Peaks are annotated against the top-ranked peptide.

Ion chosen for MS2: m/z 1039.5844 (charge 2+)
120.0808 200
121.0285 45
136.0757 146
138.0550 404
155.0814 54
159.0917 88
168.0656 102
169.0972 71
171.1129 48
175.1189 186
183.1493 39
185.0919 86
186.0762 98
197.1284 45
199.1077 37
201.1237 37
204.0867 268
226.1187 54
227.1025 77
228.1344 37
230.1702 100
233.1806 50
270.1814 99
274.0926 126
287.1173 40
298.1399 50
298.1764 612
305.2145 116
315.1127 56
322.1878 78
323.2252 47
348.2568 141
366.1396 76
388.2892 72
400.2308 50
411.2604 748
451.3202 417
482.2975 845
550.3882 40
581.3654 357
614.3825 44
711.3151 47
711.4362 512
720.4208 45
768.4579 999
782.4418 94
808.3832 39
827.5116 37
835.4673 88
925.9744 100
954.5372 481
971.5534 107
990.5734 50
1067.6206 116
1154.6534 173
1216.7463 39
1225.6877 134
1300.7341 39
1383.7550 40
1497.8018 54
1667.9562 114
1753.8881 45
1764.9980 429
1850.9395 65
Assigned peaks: 451.3202 is y1 | 614.3825 is y2 | 711.4362 is y3 | 768.4579 is y4 | 954.5372 is y5 | 1067.6206 is y6 | 1154.6534 is y7 | 1225.6877 is y8 | 1383.7550 is y10 | 1497.8018 is y11 | 185.0919 is b2 | 298.1764 is b3 | 411.2604 is b4 | 482.2975 is b5 | 581.3654 is b6 | 782.4418 is b8 | 835.4673 is b9-18 | 270.1814 is a3 | 155.0814 is internal GP | 171.1129 is internal AV | 201.1237 is internal SL | 136.0757 is Y immonium | 159.0917 is W immonium | 305.2145 is whole tag
Suggested sequence: (ac)-AALLAVNSAASLWGPYK(tmtpro) [very strong, 99%]
PTMs: acetylation on the N-terminus and a TMTpro tag on K17
Chemical formula: C91[13C]7H153N21[15N]2O26
Explained intensity: 63%
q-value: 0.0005
From protein: Nucleoporin 205kDa (Predicted) (Nup205, A6IEN8)
Observed mass: 2077.154 Da
Order not fixed by the main ion series: A1-A2

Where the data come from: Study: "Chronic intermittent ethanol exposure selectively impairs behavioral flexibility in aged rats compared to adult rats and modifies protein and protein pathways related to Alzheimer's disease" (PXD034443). The biological source of the sample is Rattus norvegicus. Sample conditions: material: hippocampus; time: young adult (8 weeks old at start); tmt mix: ethanol gavage and water gavage rats; fraction: 20. For digestion, trypsin was used. What were the spectra measured on? Q Exactive HF.